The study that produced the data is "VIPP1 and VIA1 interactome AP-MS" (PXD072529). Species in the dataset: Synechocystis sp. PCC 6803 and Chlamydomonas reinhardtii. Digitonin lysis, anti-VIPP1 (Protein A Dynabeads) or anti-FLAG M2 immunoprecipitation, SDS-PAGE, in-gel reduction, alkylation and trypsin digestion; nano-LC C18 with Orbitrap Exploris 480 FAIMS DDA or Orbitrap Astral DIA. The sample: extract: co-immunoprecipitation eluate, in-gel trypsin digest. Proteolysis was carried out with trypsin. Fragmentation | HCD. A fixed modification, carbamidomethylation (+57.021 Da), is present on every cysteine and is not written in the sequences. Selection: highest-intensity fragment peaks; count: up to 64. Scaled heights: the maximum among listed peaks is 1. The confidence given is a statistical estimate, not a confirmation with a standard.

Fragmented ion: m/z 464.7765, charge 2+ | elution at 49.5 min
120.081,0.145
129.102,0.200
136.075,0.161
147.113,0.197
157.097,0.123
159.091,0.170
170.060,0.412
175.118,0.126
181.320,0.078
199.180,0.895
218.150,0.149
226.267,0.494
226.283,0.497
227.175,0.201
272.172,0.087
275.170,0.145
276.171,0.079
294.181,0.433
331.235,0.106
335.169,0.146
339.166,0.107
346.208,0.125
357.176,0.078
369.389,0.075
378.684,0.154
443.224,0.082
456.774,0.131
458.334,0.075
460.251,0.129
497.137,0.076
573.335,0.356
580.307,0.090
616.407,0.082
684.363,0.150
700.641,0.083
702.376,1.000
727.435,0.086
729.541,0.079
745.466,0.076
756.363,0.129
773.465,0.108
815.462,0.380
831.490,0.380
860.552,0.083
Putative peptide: LLELNAGAK - 0.99
Modifications: none
Mass error: -0.5 ppm
Intensity explained: 47%
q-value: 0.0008
From protein: Coatomer subunit alpha (CHLRE_13g565850v5, A0A2K3CZA0)
Position in protein: 1148-1156
Protein's organism: Chlamydomonas reinhardtii
Peak labels:
| m/z | ion |
|---|---|
| 129.10 | y1-H2O |
| 147.11 | y1 |
| 199.18 | a2 |
| 218.15 | y2 |
| 227.18 | b2 |
| 275.17 | y3 |
| 339.17 | internal-ELN-H2O |
| 346.21 | y4 |
| 357.18 | internal-ELN |
| 443.22 | y5-NH3 |
| 460.25 | y5 |
| 573.34 | y6 |
| 684.36 | y7-H2O |
| 702.38 | y7 |
| 815.46 | y8 |